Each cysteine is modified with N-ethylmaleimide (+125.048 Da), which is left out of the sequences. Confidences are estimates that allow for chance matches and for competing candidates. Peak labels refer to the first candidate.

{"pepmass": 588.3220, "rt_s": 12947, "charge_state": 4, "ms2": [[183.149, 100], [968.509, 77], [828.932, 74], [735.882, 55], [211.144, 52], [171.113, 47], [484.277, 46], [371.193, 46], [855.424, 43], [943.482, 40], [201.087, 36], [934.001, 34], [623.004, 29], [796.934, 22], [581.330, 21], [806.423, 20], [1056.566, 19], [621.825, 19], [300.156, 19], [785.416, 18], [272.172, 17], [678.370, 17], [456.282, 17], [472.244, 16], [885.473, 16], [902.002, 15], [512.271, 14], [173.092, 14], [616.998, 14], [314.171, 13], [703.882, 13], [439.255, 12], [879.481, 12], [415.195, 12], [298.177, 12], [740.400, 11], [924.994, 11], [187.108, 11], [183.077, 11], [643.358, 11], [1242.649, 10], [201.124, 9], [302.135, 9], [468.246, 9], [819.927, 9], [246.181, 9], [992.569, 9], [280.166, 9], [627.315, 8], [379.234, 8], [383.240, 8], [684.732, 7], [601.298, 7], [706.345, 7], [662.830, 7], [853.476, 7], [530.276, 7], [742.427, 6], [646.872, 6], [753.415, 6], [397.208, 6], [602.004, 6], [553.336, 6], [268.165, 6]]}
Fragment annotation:
m/z 246.181: y(2)
m/z 383.240: y(3)
m/z 530.276: y(4)
m/z 643.358: y(5)
m/z 806.423: y(6)
m/z 943.482: y(7)
m/z 472.244: y(7)²⁺
m/z 1056.566: y(8)
m/z 1242.649: y(9)
m/z 621.825: y(9)²⁺
m/z 678.370: y(10)²⁺
m/z 735.882: y(11)²⁺
m/z 785.416: y(12)²⁺
m/z 828.932: y(13)²⁺
m/z 885.473: y(14)²⁺
m/z 934.001: y(15)²⁺
m/z 623.004: y(15)³⁺
m/z 171.113: b(2)
m/z 300.156: b(3)
m/z 371.193: b(4)
m/z 484.277: b(5)
m/z 581.330: b(6)
m/z 742.427: y(6)-CH4SO
m/z 879.481: y(7)-CH4SO
m/z 992.569: y(8)-CH4SO
m/z 703.882: y(11)-CH4SO²⁺
m/z 753.415: y(12)-CH4SO²⁺
m/z 796.934: y(13)-CH4SO²⁺
m/z 819.927: y(13)-H2O²⁺
m/z 853.476: y(14)-CH4SO²⁺
m/z 924.994: y(15)-H2O²⁺
m/z 902.002: b(16)-H2O²⁺
m/z 456.282: a(5)
m/z 553.336: a(6)
m/z 173.092: int. EA-CO
m/z 183.077: int. EA-H2O
m/z 183.149: int. IP-CO
m/z 187.108: int. SV
m/z 201.087: int. EA
m/z 201.124: int. LS
m/z 211.144: int. IP
m/z 280.166: int. PLS-H2O
m/z 298.177: int. PLS
m/z 302.135: int. SVD
m/z 314.171: int. LEA
m/z 415.195: int. DLW
m/z 512.271: int. PLSVD
Top candidate: GLEAIPLSVDLWIHYLM[Oxidation]HVK
Confidence in the match: 99%
Mods: oxidation on M17 | Chemical formula: C111H172N26O28S | Monoisotopic mass: 2349.2555 Da | Intensity explained: 80% | Cleavages seen: 17 of 19 | Protein: Pre-mRNA-processing factor 39 (Prp39, Q7KRW8) | Location: 439-458 | Species: Drosophila melanogaster | Measured neutral mass: 2349.259 Da

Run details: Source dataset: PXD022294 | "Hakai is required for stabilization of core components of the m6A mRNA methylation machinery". The sample is from Drosophila melanogaster. The sample: strain: S2R+; material: cells; genotype: control knockdown (lacZ dsRNA). The proteins had been digested by trypsin. Note that the data were acquired on Q Exactive Plus with HCD fragmentation.